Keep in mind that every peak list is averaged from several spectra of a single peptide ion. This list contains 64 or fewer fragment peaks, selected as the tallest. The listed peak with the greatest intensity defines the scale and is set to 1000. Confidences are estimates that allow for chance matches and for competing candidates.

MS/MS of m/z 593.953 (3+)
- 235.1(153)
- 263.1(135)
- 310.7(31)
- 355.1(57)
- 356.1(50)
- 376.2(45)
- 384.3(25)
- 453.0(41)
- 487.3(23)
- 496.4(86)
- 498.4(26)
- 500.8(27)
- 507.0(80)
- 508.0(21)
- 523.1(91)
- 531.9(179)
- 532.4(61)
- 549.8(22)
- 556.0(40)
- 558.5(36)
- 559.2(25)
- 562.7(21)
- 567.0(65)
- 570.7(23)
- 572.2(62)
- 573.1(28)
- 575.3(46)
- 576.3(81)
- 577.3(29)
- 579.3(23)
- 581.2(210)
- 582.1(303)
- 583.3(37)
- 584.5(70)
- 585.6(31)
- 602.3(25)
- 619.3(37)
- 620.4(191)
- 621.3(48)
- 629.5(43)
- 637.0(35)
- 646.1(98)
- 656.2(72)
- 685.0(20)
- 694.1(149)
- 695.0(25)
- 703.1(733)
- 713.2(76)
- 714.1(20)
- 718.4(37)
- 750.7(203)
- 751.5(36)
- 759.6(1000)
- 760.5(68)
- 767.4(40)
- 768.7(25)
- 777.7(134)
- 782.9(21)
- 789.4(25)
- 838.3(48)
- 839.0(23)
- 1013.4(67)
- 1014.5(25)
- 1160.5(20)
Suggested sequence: DFINEVASHFPSFNR 0.99
Modifications: none
Formula: C81H114N22O24
Explained intensity: 63%
Cleavages seen: 9 of 14
Protein: Probable mannose-1-phosphate guanyltransferase (SPBC13G1.02, O60064)
Protein positions: 67-81
Protein's organism: Schizosaccharomyces pombe
Annotation:
- 523.1: y4
- 767.4: y6
- 496.4: y8^2
- 531.9: y9^2
- 646.1: y11^2
- 703.1: y12^2
- 759.6: y13^2
- 263.1: b2
- 376.2: b3
- 619.3: b5
- 718.4: b6
- 789.4: b7
- 1013.4: b9
- 1160.5: b10
- 629.5: b11^2
- 694.1: y12-H2O^2
- 235.1: a2
- 581.2: y10^2 or b10^2
- 620.4: y5 or b11-H2O^2
- 750.7: y13-H2O^2 or y13-NH3^2
- 1014.5: b9+i

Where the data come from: This one is from Schizosaccharomyces pombe. Note that fragmentation was by CID. Low-resolution MS/MS; allow 0.5 m/z on fragment masses.